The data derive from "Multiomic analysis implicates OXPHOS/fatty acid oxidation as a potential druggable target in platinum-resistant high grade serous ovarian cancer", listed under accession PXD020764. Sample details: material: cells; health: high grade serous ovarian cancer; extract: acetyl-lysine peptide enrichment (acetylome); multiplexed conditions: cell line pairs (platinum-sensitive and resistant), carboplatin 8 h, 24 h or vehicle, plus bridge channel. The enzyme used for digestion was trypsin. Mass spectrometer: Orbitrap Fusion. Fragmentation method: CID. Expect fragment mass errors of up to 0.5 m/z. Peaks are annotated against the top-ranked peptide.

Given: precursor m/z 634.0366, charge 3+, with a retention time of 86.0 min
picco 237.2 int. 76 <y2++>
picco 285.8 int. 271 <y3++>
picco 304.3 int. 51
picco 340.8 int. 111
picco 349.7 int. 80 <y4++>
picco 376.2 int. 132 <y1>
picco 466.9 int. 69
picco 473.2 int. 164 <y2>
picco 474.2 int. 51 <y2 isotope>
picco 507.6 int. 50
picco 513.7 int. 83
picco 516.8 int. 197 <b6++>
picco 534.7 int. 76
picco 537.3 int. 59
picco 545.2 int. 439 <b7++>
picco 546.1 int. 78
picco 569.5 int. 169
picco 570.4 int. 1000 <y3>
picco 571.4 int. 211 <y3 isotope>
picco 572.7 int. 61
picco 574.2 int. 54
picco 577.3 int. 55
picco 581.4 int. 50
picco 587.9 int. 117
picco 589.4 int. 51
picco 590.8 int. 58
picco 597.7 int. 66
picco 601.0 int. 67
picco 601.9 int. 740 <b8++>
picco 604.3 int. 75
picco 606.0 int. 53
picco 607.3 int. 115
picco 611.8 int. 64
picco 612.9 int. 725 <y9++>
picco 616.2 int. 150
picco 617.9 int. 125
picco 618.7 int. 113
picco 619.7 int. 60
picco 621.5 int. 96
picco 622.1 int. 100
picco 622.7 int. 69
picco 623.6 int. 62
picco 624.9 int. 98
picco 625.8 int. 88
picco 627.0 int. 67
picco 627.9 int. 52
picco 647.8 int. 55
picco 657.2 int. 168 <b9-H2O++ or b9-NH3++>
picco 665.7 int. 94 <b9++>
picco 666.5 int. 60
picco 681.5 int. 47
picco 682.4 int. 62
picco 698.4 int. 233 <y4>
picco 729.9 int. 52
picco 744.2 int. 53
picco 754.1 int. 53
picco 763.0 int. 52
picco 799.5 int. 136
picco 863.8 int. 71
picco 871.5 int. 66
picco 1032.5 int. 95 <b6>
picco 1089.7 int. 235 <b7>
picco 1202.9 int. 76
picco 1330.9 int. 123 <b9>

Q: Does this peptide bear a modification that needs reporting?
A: Yep: a TMT 6/10/11-plex tag on the N-terminus, acetylation on K2 and a TMT 6/10/11-plex tag on K12.

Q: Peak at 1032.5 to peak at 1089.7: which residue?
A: That is a gap of 57.2, so it matches glycine (G) (residue mass 57.0).

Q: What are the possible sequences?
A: [TMT6plex]-EK[Acetyl]FENLGIQPPK[TMT6plex] (0.99)

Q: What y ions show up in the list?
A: y1, y2, y3, y4 and y9.